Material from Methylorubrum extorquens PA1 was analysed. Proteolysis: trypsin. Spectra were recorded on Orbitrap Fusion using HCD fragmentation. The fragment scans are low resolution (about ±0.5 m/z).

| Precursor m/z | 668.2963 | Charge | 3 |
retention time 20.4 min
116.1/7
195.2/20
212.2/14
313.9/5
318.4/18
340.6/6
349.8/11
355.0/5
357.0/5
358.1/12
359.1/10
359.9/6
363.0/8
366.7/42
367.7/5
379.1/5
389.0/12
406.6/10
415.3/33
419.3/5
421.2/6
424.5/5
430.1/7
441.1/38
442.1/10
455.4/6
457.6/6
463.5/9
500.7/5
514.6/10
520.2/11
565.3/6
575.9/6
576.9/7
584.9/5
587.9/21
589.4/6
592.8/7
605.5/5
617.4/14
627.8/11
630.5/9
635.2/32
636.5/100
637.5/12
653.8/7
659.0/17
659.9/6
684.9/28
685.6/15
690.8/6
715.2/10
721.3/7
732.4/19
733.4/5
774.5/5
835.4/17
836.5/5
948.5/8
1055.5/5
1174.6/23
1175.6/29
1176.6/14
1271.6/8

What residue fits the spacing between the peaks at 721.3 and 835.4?
The spacing of 114.1 matches asparagine (N), whose residue mass is 114.0.

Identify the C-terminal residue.
Lysine, i.e. K.

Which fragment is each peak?
721.3	y6
835.4	y7 +N
948.5	y8 +L
1174.6	y10 +PE
587.9	y10++
1271.6	y11 +P
636.5	y11++
684.9	y12++ +P
195.2	b2 +GH
520.2	b5 +PNN
635.2	b6 +D
318.4	b6++
732.4	b7 +P
366.7	b7++
415.3	b8++ +P
1055.5	b10 +PE
584.9	b11++ +L
589.4	y5-NH3
617.4	b6-H2O
575.9	b11-H2O++
836.5	y7 iso1

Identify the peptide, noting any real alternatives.
GHPNNDPPPELNDENSEK 0.99

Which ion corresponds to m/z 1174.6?
m/z 1174.6 represents y10, namely the last 10 residues (PELNDENSEK), charge 1+.

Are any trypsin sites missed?
No, none.

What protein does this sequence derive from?
SRPBCC family protein (KEC54_10410, A0AAX3WMX6), residues 145 to 162 (not unique: other genes encoding it, 2).